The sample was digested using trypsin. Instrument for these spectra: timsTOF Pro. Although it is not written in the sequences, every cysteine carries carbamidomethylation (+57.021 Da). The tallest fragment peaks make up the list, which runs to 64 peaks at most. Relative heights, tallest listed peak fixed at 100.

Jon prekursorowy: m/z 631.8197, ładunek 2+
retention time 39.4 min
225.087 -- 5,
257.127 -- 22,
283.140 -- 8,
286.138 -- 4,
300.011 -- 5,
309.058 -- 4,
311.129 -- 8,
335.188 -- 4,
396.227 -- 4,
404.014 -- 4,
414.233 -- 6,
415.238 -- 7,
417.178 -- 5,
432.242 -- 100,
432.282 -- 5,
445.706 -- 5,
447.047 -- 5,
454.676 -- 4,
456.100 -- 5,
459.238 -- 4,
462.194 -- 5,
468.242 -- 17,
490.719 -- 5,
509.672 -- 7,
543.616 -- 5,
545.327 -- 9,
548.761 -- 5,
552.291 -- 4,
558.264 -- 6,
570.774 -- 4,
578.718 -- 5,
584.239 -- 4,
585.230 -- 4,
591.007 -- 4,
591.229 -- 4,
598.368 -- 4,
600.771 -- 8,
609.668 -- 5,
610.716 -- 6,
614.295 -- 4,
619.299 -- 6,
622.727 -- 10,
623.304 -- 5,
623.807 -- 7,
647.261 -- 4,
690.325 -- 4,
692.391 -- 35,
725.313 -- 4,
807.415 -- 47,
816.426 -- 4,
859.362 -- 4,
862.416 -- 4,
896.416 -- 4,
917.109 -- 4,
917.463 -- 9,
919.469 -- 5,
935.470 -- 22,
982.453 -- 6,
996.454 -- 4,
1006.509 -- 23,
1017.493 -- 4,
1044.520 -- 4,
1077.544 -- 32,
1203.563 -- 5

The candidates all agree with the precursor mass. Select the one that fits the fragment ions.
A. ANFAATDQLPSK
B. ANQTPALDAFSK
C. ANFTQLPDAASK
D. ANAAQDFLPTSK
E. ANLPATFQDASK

D
Counting the matched b and y ions gives 1 for A, 1 for B, 1 for C, 10 for D and 2 for E.

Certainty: very high, 99%
Ion assignments:
* 257.13 = b3
* 286.14 = int PTS
* 311.13 = b4-NH3
* 335.19 = y3
* 414.23 = y4-H2O
* 432.24 = y4
* 459.24 = y8-H2O++
* 462.19 = int AQDF
* 468.24 = y8++
* 545.33 = y5
* 623.30 = precursor-NH3++
* 692.39 = y6
* 807.42 = y7
* 917.46 = y8-H2O
* 935.47 = y8
* 1006.51 = y9
* 1077.54 = y10